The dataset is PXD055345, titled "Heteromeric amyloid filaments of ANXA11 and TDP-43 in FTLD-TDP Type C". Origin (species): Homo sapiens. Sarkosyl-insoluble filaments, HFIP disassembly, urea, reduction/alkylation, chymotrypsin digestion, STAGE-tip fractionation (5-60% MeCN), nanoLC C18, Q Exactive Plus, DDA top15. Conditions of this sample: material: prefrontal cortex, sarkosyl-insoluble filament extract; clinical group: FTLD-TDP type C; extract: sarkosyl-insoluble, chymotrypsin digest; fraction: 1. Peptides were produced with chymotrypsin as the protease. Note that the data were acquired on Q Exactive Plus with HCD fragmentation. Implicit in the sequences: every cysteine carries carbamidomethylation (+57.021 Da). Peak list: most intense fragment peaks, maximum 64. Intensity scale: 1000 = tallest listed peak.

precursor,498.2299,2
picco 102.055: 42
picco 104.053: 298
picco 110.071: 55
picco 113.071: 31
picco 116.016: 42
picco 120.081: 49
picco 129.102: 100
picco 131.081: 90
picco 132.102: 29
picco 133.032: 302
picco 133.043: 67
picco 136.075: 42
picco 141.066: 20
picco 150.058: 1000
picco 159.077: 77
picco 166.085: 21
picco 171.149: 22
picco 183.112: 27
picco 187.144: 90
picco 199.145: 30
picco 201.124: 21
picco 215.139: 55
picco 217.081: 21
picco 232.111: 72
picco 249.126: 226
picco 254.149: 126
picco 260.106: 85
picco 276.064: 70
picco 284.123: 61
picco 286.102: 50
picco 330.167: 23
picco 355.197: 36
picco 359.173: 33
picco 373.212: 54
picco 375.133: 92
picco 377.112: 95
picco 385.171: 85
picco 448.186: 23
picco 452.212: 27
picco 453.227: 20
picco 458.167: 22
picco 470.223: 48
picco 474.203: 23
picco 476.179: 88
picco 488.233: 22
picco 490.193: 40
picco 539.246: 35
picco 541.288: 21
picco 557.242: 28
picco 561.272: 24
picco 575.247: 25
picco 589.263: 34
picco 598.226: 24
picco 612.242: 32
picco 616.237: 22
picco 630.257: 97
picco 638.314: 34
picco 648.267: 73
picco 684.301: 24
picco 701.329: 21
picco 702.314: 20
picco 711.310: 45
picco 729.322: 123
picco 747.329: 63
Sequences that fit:
1. GTLTDCVVM 99%
Mods: only the fixed ones; Chemical formula: C40H70N10O15S2; Monoisotopic mass: 994.4464 Da; Mass error: -1.1 ppm; Intensity explained: 69%; Backbone bonds with an ion: 6 of 8; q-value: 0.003; Peptide ends: one end was not made by the enzyme; Stretches of unproven order: G1-T2, L3-T4
Fragment matches: 150.058 [y1]; 104.053 [Imm-M]; 249.126 [y2]; 254.149 [b3-H2O]; 729.322 [b7-H2O]; 630.257 [b6-H2O]; 377.112 [int. TDC]; 375.133 [int. DCV]; 131.081 [a2]; 187.144 [int. TL-CO]; 476.179 [int. TDCV]; 260.106 [int. CV]; 159.077 [b2]; 648.267 [b6]; 232.111 [int. CV-CO]; 276.064 [int. DC]; 133.043 [Imm-C(cam)]; 747.329 [b7]; 215.139 [int. TL]; 373.212 [b4]; 470.223 [b5-H2O]; 490.193 [int. LTDC]; 355.197 [b4-H2O]; 359.173 [int. CVV]; 199.145 [int. VV]; 474.203 [int. DCVV]; 330.167 [int. LTD]; 171.149 [int. VV-CO]; 488.233 [b5]; 217.081 [int. TD]; 141.066 [b2-H2O]